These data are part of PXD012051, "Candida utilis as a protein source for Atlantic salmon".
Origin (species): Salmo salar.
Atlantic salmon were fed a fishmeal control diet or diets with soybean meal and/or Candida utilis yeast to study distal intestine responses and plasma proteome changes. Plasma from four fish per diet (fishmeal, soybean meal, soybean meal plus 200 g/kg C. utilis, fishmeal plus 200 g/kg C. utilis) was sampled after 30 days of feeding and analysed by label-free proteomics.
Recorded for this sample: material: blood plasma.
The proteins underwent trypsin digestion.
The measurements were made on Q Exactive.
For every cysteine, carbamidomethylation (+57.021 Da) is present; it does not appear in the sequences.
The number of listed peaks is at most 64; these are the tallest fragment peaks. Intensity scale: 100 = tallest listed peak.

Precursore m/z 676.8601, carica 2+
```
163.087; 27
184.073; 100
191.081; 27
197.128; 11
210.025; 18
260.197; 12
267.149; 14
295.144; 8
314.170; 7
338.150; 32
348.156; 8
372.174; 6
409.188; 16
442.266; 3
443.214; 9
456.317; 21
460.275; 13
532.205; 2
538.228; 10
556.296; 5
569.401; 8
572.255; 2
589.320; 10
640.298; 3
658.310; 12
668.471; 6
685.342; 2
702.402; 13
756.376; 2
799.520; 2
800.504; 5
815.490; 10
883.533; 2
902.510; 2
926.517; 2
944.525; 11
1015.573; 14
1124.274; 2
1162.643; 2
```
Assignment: [+43.0058]-FFAELIEEAIK
Confidence in the match: fairly confident
Also possible: none
Calculated monoisotopic mass: 1351.7024 Da
Explained intensity: 51%
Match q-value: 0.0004
Protein: Apolipoprotein B-100 (LOC106571178, A0A1S3M854)
Protein's organism: Salmo salar
Order not fixed by the main ion series: E8-A9, I10-K11
Fragment annotation: 163.087: a1 | 191.081: b1 | 260.197: y2 | 314.170: int(AEL) | 338.150: b2 | 348.156: int(FAE) | 372.174: int(IEE) | 409.188: b3 | 442.266: y4-18 | 443.214: int(IEEA) | 460.275: y4 | 538.228: b4 | 589.320: y5 | 702.402: y6 | 815.490: y7 | 926.517: y8-18 | 944.525: y8 | 1015.573: y9 | 1162.643: y10